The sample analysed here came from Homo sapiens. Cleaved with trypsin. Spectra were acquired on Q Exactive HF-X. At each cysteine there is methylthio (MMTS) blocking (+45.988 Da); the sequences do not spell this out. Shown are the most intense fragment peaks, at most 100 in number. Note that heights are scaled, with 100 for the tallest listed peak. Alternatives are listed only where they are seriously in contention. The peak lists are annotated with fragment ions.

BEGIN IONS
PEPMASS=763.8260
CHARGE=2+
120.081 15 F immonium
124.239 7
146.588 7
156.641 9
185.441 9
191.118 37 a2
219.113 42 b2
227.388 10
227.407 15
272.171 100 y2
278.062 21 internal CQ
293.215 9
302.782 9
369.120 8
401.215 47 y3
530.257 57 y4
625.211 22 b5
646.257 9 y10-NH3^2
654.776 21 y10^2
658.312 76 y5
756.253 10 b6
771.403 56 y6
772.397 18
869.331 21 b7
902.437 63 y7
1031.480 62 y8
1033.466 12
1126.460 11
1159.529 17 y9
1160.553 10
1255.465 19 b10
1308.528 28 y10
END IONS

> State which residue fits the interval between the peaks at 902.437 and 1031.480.
The match is glutamate (E): gap 129.043, residue mass 129.043.

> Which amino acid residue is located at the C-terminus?
Arginine, R.

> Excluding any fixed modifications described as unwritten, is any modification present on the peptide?
Negative.

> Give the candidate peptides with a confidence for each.
AFCQEMLQEEPR
Estimated confidence: confident, 99%